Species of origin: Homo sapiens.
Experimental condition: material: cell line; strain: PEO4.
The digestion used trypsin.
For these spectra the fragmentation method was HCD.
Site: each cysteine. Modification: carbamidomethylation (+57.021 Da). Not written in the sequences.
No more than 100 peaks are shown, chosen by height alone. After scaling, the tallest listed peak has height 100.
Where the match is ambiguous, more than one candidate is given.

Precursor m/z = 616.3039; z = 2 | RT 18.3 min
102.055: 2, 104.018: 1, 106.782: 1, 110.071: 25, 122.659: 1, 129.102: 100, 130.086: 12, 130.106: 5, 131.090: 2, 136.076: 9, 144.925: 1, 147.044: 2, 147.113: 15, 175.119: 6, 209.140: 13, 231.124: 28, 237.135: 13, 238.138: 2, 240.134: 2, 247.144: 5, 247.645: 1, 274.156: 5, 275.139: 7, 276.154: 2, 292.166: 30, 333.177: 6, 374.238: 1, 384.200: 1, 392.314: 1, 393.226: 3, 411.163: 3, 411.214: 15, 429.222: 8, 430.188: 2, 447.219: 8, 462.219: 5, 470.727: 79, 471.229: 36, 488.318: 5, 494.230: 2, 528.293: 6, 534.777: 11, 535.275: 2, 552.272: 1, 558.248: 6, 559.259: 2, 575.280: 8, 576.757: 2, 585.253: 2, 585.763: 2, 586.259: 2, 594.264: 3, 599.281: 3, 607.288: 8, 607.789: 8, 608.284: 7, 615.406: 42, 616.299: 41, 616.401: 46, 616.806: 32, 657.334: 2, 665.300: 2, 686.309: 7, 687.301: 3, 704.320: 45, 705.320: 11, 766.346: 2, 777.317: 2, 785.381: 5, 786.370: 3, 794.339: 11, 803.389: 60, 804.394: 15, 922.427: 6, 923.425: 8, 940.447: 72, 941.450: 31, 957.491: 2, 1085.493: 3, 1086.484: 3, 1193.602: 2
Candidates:
1) YKHVEQNGEK (confidence 0.99)
Chemical formula: C53H82N16O18 | Theoretical neutral mass: 1230.5993 Da | Precursor error: -4.9 ppm | Share of listed intensity explained: 70% | Backbone bonds with an ion: 9 of 9 | Source protein: Sorting nexin-27 (SNX27, Q96L92) | Location: 170-179 | Protein's organism: Homo sapiens | Observed mass: 1230.593 Da | Stretches of unproven order: none
Labelled peaks:
ion	m/z
imm E	102.055
imm H	110.071
y1-H2O	129.102
y1-NH3	130.086
y1-H2O M+1	130.106
y1-NH3 M+1	131.090
imm Y	136.076
y1	147.113
int. HV-CO	209.140
int. HV	237.135
int. HV M+1	238.138
b2-H2O	274.156
b2-NH3	275.139
y2	276.154
b2	292.166
y3	333.177
b3-H2O	411.214
b3	429.222
y4-NH3	430.188
y4	447.219
y8 2+	470.727
y8 2+ M+1	471.229
b4	528.293
y9 2+	534.777
y9 2+ M+1	535.275
y5-NH3	558.248
y5	575.280
prec-NH3 2+	607.789
b5	657.334
y6-H2O	686.309
y6	704.320
y6 M+1	705.320
y7-NH3	786.370
y7	803.389
y7 M+1	804.394
y8-NH3	923.425
y8	940.447
y8 M+1	941.450
b9	1085.493